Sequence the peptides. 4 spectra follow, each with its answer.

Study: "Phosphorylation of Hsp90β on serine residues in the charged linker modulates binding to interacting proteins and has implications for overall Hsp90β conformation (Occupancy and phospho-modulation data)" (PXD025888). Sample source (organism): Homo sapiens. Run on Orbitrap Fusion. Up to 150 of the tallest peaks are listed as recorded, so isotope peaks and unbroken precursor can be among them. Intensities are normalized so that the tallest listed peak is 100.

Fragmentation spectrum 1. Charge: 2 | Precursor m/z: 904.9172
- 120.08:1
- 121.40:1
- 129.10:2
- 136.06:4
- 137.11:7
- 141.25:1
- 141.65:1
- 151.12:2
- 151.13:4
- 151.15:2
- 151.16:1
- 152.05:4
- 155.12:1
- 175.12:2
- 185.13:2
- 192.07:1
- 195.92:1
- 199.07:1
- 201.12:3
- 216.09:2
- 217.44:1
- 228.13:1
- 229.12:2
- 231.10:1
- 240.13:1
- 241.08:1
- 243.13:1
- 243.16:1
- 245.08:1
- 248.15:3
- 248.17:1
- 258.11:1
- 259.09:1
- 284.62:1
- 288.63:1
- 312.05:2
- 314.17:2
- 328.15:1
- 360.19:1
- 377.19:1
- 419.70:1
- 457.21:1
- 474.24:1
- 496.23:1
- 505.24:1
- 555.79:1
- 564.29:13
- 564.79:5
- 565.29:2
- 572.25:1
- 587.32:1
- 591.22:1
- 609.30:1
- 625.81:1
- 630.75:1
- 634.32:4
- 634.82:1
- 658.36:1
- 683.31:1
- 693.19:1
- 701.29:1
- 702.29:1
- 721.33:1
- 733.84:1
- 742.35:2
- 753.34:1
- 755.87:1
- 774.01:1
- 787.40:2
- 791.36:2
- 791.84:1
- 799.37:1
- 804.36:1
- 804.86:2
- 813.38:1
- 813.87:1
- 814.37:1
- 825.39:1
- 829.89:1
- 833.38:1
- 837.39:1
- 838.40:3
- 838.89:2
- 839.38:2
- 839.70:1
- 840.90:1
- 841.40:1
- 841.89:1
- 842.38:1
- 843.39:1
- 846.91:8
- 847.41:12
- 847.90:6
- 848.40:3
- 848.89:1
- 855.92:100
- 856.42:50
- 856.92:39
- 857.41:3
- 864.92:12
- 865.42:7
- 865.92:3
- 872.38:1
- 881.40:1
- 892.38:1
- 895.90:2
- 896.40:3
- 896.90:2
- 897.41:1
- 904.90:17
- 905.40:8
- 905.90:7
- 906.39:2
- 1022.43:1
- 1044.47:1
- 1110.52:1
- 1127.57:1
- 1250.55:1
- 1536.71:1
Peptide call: LNSEAS[Phospho]PSREAINGQR 98%
Elemental formula: C69H118N25O30P; Precursor mass error: -0.9 ppm; Share of listed intensity explained: 66%; Protein: Chromatin assembly factor 1 subunit A (CHAF1A, Q13111); Neutral mass: 1807.820 Da
Fragment annotation: 855.92 is precursor-H3PO4(2+), 856.42 is precursor-H3PO4(2+) isotope, 856.92 is precursor-H3PO4(2+) 2nd isotope, 904.90 is precursor(2+), 564.29 is y10(2+), 905.40 is precursor(2+) isotope, 905.90 is precursor(2+) 2nd isotope, 564.79 is y10(2+) isotope, 634.32 is y12-H3PO4(2+), 857.41 is precursor-H3PO4(2+) 3rd isotope, 896.40 is precursor-H2O(2+) isotope, 175.12 is y1, 895.90 is precursor-H2O(2+), 565.29 is y10(2+) 2nd isotope, 314.17 is internal-EAI, 742.35 is y14-H3PO4(2+), 787.40 is y7, 896.90 is precursor-H2O(2+) 2nd isotope, 185.13 is internal-AI, 791.36 is y14(2+), 897.41 is precursor-H2O(2+) 3rd isotope, 634.82 is y12-H3PO4(2+) isotope, 658.36 is y6, 360.19 is y3, 1536.71 is b15-H3PO4, 474.24 is y4, 683.31 is y12(2+), 1022.43 is b9, 228.13 is b2, 457.21 is y4-NH3, 1127.57 is y10, 799.37 is y15-H3PO4(2+), 587.32 is y5

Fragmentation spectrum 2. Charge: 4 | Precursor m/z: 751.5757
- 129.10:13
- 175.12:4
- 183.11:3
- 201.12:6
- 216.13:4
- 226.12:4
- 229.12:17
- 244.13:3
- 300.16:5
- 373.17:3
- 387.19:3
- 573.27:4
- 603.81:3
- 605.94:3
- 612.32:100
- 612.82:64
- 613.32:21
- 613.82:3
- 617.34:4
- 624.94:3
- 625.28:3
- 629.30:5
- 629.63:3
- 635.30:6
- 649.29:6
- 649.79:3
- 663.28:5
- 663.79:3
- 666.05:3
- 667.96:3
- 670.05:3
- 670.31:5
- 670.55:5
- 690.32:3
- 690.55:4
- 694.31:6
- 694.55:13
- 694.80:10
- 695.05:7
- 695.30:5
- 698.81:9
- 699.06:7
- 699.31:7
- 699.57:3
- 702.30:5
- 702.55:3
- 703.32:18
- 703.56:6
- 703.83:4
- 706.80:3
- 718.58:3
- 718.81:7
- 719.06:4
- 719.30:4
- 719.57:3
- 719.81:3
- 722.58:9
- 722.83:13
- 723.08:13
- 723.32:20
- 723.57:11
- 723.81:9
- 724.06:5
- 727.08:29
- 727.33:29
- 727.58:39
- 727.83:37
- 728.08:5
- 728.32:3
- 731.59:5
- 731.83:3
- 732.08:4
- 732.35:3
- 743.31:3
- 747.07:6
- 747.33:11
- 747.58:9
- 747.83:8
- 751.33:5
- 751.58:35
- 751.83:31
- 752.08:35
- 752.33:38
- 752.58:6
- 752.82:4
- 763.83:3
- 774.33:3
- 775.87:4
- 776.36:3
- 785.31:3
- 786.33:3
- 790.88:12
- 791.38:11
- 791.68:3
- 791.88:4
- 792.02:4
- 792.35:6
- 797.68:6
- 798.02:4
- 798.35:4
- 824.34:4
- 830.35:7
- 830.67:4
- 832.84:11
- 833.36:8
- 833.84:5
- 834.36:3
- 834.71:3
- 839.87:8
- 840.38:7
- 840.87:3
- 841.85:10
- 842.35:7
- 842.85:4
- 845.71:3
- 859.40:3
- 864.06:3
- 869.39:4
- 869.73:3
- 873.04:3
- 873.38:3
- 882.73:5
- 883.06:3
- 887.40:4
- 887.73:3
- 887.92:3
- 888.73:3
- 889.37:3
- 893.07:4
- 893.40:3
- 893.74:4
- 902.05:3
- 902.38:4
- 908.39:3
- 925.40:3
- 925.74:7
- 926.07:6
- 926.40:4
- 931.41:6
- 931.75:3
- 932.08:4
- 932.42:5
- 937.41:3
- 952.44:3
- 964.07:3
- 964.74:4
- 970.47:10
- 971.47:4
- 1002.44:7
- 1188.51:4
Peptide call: IDASKNEEDEGHSNSS[Phospho]PRHSEAATAQR 95%; alternatively IDASKNEEDEGHSNS[Phospho]SPRHSEAATAQR 5%
Positional isomers that this scan does not fully resolve.
Elemental formula: C115H184N41O52P; Precursor mass error: -0.5 ppm; Share of listed intensity explained: 64%; Protein: Heterogeneous nuclear ribonucleoprotein D0 (HNRNPD, Q14103); Neutral mass: 3002.274 Da
Fragment annotation, assuming the first: 612.32 is y11(2+), 612.82 is y11(2+) isotope, 727.58 is precursor-H3PO4(4+) 2nd isotope, 752.33 is precursor(4+) 3rd isotope, 727.83 is precursor-H3PO4(4+) 3rd isotope, 751.58 is precursor(4+), 752.08 is precursor(4+) 2nd isotope, 751.83 is precursor(4+) isotope, 727.33 is precursor-H3PO4(4+) isotope, 727.08 is precursor-H3PO4(4+), 613.32 is y11(2+) 2nd isotope, 229.12 is b2, 694.55 is y25(4+), 790.88 is y15-H3PO4(2+), 791.38 is y15-H3PO4(2+) isotope, 747.33 is precursor-H2O(4+) isotope, 694.80 is y25(4+) isotope, 841.85 is b16-H3PO4(2+), 970.47 is y9, 747.58 is precursor-H2O(4+) 2nd isotope, 839.87 is y15(2+), 747.83 is precursor-H2O(4+) 3rd isotope, 695.05 is y25(4+) 2nd isotope, 840.38 is y15(2+) isotope, 1002.44 is b9, 842.35 is b16-H3PO4(2+) isotope, 925.74 is y25(3+), 830.35 is y22(3+), 747.07 is precursor-H2O(4+), 926.07 is y25(3+) isotope, 201.12 is a2, 695.30 is y25(4+) 3rd isotope, 300.16 is b3, 663.28 is b12(2+), 971.47 is y9 isotope, 617.34 is y6, 175.12 is y1, 791.88 is y15-H3PO4(2+) 2nd isotope, 216.13 is internal-SK, 830.67 is y22(3+) isotope, 869.39 is b8-H2O, 842.85 is b16-H3PO4(2+) 2nd isotope, 926.40 is y25(3+) 2nd isotope, 902.38 is y24(3+) isotope, 226.12 is internal-AAT-H2O, 1188.51 is b11, 902.05 is y24(3+), 873.38 is y23(3+) isotope, 603.81 is y11-NH3(2+), 908.39 is y16(2+), 840.87 is y15(2+) 2nd isotope, 605.94 is y16(3+), 387.19 is b4, 887.92 is y17-H3PO4(2+), 613.82 is y11(2+) 3rd isotope, 625.28 is y17(3+) isotope, 763.83 is b14(2+), 244.13 is internal-AAT, 624.94 is y17(3+), 964.07 is y26(3+), 667.96 is y18(3+), 859.40 is y16-H3PO4(2+), 373.17 is internal-EAAT, 873.04 is y23(3+), 663.79 is b12(2+) isotope, 706.80 is b13(2+)

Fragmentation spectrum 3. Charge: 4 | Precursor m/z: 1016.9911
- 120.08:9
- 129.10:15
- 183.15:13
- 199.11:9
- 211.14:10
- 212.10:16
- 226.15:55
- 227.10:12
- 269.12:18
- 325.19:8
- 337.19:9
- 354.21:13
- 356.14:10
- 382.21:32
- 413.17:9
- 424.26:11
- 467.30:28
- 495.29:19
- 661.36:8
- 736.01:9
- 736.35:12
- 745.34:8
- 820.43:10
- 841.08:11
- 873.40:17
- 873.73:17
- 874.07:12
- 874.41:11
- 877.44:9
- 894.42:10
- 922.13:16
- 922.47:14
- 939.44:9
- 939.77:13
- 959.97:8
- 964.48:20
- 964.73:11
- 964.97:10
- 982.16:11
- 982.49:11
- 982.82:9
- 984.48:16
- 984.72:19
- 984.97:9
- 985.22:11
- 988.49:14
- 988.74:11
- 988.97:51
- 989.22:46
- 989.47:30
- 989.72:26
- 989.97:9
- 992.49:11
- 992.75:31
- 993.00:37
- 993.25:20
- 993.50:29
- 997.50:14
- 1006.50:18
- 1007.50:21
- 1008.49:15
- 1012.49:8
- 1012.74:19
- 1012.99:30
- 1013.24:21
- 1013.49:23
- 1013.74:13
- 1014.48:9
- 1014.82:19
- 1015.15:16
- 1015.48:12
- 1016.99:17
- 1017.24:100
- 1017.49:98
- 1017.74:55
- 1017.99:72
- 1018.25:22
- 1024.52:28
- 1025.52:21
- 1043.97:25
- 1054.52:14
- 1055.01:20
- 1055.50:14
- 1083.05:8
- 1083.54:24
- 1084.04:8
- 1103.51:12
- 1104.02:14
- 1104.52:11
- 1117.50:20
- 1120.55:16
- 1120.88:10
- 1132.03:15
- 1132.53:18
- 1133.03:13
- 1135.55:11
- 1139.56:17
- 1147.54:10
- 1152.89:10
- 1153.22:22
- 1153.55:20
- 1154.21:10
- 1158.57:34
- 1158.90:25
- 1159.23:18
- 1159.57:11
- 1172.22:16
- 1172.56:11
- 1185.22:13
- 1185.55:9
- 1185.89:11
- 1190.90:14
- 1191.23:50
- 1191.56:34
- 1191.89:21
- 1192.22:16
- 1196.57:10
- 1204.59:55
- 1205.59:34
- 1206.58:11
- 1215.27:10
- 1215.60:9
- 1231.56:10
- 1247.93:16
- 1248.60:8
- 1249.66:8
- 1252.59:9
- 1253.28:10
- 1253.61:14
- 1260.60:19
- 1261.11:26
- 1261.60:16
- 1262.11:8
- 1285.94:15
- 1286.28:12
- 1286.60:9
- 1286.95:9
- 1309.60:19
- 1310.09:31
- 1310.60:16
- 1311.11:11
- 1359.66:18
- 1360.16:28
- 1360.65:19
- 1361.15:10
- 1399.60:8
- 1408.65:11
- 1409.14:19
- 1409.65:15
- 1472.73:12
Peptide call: LPNGLGGPNGFPKPTPEEGPPELNRQS[Phospho]PNSSSAAASVASR 95%
Elemental formula: C170H271N52O62P; Precursor mass error: -0.9 ppm; Share of listed intensity explained: 56%; Protein: Probable E3 ubiquitin-protein ligase IRF2BPL (IRF2BPL, Q9H1B7); Neutral mass: 4063.935 Da
Fragment annotation: 226.15 is internal-PK, 1204.59 is y13, 1191.23 is y35(3+) isotope, 993.00 is precursor-H3PO4(4+) 2nd isotope, 1191.56 is y35(3+) 2nd isotope, 1205.59 is y13 isotope, 382.21 is b4, 1310.09 is y25(2+) isotope, 992.75 is precursor-H3PO4(4+) isotope, 1012.99 is precursor-NH3(4+) isotope, 467.30 is a5, 1024.52 is b11, 1360.16 is y27-H3PO4(2+) isotope, 1261.11 is y25-H3PO4(2+) isotope, 1083.54 is b22-NH3(2+), 1013.49 is precursor-NH3(4+) 3rd isotope, 1153.22 is y33(3+) isotope, 1013.24 is precursor-NH3(4+) 2nd isotope, 1191.89 is y35(3+) 3rd isotope, 1007.50 is b11-NH3, 1025.52 is b11 isotope, 993.25 is precursor-H3PO4(4+) 3rd isotope, 1153.55 is y33(3+) 2nd isotope, 1055.01 is y21-H3PO4(2+) isotope, 1012.74 is precursor-NH3(4+), 1014.82 is y29(3+) isotope, 1409.14 is y27(2+) isotope, 1309.60 is y25(2+), 1360.65 is y27-H3PO4(2+) 2nd isotope, 1260.60 is y25-H3PO4(2+), 495.29 is b5, 1132.53 is y22(2+) isotope, 1359.66 is y27-H3PO4(2+), 269.12 is internal-PNG, 1016.99 is precursor(4+), 873.73 is y25(3+) isotope, 873.40 is y25(3+), 1139.56 is b23-H2O(2+), 1261.60 is y25-H3PO4(2+) 2nd isotope, 212.10 is internal-PN, 1310.60 is y25(2+) 2nd isotope, 1015.15 is y29(3+) 2nd isotope, 1008.49 is b11-NH3 isotope, 1132.03 is y22(2+), 1409.65 is y27(2+) 2nd isotope, 1104.02 is y21(2+) isotope, 1055.50 is y21-H3PO4(2+) 2nd isotope, 1190.90 is y35(3+), 1054.52 is y21-H3PO4(2+), 939.77 is y27(3+) isotope, 354.21 is a4, 183.15 is a2, 1133.03 is y22(2+) 2nd isotope, 1103.51 is y21(2+), 1015.48 is y29(3+) 3rd isotope, 874.07 is y25(3+) 2nd isotope, 736.35 is y21(3+) isotope, 227.10 is internal-PE, 1104.52 is y21(2+) 2nd isotope, 992.49 is precursor-H3PO4(4+), 1408.65 is y27(2+), 988.74 is y39(4+), 1311.11 is y25(2+) 3rd isotope, 874.41 is y25(3+) 3rd isotope, 1206.58 is y13 2nd isotope, 424.26 is internal-PKPT, 1135.55 is b33(3+), 1147.54 is y23-H3PO4(2+), 1152.89 is y33(3+), 1196.57 is y23(2+), 211.14 is b2, 356.14 is internal-PEE, 1361.15 is y27-H3PO4(2+) 3rd isotope, 820.43 is b9, 939.44 is y27(3+), 736.01 is y21(3+), 120.08 is imm(F), 199.11 is internal-PT, 877.44 is b10, 413.17 is internal-PEEG, 1014.48 is y29(3+), 1084.04 is b22-NH3(2+) isotope, 661.36 is y7, 325.19 is b3, 1083.05 is b22-H2O(2+), 1262.11 is y25-H3PO4(2+) 3rd isotope, 1012.49 is precursor-H2O(4+), 1249.66 is b13

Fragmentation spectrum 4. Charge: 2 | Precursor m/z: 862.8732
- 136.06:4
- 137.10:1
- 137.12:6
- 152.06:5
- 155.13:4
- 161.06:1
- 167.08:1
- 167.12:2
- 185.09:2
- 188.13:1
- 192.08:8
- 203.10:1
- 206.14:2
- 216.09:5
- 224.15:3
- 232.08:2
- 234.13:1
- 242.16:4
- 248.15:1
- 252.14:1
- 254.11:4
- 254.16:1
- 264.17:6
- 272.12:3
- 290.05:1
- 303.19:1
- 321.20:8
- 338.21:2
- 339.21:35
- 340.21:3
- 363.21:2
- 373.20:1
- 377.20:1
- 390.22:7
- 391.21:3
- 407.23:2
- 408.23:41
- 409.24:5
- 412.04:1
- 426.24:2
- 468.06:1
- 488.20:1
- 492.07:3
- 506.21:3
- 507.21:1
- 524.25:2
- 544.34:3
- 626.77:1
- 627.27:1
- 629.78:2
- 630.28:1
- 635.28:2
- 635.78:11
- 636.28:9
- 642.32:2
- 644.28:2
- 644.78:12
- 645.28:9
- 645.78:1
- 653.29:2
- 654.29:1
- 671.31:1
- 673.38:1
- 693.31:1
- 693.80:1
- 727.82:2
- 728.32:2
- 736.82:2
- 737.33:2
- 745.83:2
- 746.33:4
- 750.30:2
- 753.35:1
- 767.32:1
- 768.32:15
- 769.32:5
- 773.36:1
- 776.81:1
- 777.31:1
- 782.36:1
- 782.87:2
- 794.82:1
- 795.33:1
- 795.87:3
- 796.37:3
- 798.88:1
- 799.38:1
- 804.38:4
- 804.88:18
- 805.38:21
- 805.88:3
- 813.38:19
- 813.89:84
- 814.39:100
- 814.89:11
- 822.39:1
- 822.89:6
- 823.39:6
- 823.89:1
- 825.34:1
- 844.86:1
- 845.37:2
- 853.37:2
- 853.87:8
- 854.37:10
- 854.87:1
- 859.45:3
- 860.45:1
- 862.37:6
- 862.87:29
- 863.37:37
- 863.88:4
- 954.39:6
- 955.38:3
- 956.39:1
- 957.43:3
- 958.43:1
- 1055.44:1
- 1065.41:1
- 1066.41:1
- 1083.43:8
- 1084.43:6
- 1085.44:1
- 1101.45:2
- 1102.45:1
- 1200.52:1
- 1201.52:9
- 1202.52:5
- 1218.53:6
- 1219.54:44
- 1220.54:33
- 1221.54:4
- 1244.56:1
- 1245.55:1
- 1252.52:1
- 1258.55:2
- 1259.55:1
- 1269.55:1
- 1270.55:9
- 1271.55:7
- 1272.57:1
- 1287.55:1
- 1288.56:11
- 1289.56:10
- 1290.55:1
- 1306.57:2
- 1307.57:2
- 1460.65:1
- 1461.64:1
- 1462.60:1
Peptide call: R[Label:13C(6)15N(4)]PMEEDGEEK[Label:13C(6)15N(2)]S[Phospho]PSK[Label:13C(6)15N(2)] 99%
Elemental formula: C47[13C]18H108N11[15N]8O30PS; Precursor mass error: -0.9 ppm; Share of listed intensity explained: 70%; Protein: Interleukin enhancer-binding factor 3 (ILF3, Q12906); Neutral mass: 1723.732 Da
Fragment annotation: 814.39 is precursor-H3PO4(2+) isotope, 813.89 is precursor-H3PO4(2+), 1219.54 is b10, 408.23 is y4-H3PO4, 863.37 is precursor(2+) isotope, 339.21 is y3, 1220.54 is b10 isotope, 862.87 is precursor(2+), 768.32 is b6, 644.78 is b11-H3PO4(2+), 1288.56 is b11-H3PO4, 814.89 is precursor-H3PO4(2+) 2nd isotope, 1289.56 is b11-H3PO4 isotope, 854.37 is precursor-H2O(2+) isotope, 645.28 is b11-H3PO4(2+) isotope, 1083.43 is b9, 321.20 is y3-H2O, 853.87 is precursor-H2O(2+), 137.12 is y1-H2O, 954.39 is b8, 1084.43 is b9 isotope, 264.17 is b2, 769.32 is b6 isotope, 409.24 is y4-H3PO4 isotope, 863.88 is precursor(2+) 2nd isotope, 155.13 is y1, 242.16 is y2, 1221.54 is b10 2nd isotope, 859.45 is y8-H3PO4, 957.43 is y8, 506.21 is y4, 955.38 is b8 isotope, 224.15 is y2-H2O, 544.34 is y5-H3PO4, 340.21 is y3 isotope, 653.29 is b5, 737.33 is b13-H3PO4(2+) isotope, 736.82 is b13-H3PO4(2+), 642.32 is y5, 185.09 is internal-PS, 524.25 is b4, 1055.44 is a9, 693.31 is b12-H3PO4(2+), 654.29 is b5 isotope, 673.38 is y6-H3PO4, 777.31 is b13-H2O(2+) isotope, 167.08 is internal-PS-H2O, 958.43 is y8 isotope, 1065.41 is b9-H2O, 645.78 is b11-H3PO4(2+) 2nd isotope, 1066.41 is b9-H2O isotope, 488.20 is y4-H2O, 860.45 is y8-H3PO4 isotope, 854.87 is precursor-H2O(2+) 2nd isotope, 776.81 is b13-H2O(2+), 1461.64 is y13-H3PO4 isotope, 1085.44 is b9 2nd isotope, 1290.55 is b11-H3PO4 2nd isotope, 377.20 is b3-H2O, 825.34 is b7, 956.39 is b8 2nd isotope, 1460.65 is y13-H3PO4, 507.21 is y4 isotope, 753.35 is y6-H2O